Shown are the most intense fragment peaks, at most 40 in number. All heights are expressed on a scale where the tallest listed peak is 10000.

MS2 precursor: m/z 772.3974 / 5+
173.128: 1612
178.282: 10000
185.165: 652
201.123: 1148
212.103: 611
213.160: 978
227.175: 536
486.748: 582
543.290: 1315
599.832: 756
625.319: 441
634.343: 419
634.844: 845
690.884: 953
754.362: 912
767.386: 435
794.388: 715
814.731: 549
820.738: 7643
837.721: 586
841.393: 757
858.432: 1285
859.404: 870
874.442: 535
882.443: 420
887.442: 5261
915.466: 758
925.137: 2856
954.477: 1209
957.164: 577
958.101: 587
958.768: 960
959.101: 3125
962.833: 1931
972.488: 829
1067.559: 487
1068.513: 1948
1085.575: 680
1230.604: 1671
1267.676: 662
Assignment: TVEAELDTILLSIPNIPHESVPVGETEDDNVEVRK
Estimated probability: 60%
Next best: something else 40%
Precursor neutral mass: 3856.951 Da
Fragment annotation: a2 (173.128); b2 (201.123); internal PN (212.103); internal IL (227.175); b6-H2O (625.319); y22+++ (820.738); b8-H2O (841.393); y23+++ (858.432); b8 (859.404); y24+++ (887.442); y25+++ (925.137); b9-H2O (954.477); y26+++ (962.833); b9 (972.488); b10-H2O (1067.559); y19++ (1068.513); b10 (1085.575); y22++ (1230.604); b12-H2O (1267.676)

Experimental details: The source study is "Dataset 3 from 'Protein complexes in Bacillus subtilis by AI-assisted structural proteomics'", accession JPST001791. This one is from Bacillus subtilis subsp. subtilis str. 168. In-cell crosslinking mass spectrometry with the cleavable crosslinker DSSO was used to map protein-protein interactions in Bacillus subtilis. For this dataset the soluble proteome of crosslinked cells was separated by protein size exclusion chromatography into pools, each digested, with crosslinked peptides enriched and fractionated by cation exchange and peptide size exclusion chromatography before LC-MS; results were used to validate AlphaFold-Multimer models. The sample: strain: 168; material: cells, soluble proteome; treatment: in-cell crosslinking with DSSO; extract: crosslinked peptides enriched by cation exchange and size exclusion chromatography. Protease used: trypsin. The mass spectrometer used for acquisition was Orbitrap Fusion Lumos.